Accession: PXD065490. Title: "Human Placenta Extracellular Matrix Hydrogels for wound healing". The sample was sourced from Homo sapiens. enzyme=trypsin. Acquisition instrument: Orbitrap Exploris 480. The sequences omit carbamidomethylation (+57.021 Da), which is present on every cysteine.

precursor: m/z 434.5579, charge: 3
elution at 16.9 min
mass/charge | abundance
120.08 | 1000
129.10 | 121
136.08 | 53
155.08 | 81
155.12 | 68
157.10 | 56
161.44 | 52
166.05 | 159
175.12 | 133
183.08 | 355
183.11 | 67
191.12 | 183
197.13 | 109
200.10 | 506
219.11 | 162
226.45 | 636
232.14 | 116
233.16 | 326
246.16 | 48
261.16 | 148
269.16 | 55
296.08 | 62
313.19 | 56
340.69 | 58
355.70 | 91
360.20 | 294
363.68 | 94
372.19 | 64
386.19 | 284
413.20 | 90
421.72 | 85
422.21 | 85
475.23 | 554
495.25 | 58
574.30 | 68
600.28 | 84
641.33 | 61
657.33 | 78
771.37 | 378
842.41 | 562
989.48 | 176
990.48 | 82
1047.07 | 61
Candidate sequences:
* AQIFANT[Dehydrated]VDNAR, probability 90%
Mods: dehydration on T7
Chemical formula: C56H88N18O18
Precursor error: -0.4 ppm
Share of listed intensity explained: 73%
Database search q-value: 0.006
Taxon: Homo sapiens
Measured neutral mass: 1300.652 Da
Residues whose order the peaks leave open: A1-Q2
Fragment matches: imm(F) at 120.08, internal T[Dehydrated]V-CO at 155.12, y1+ at 175.12, b2-NH3+ at 183.08, internal T[Dehydrated]V at 183.11, internal FA-CO at 191.12, b2+ at 200.10, internal FA at 219.11, internal IF-CO at 233.16, y2+ at 246.16, internal IF at 261.16, b3+ at 313.19, y3+ at 360.20, y7++ at 386.19, y8-NH3++ at 413.20, y8++ at 421.72, y8++ iso1 at 422.21, y4+ at 475.23, y9++ at 495.25, y5+ at 574.30, y6+ at 657.33, y7+ at 771.37, y8+ at 842.41, y9+ at 989.48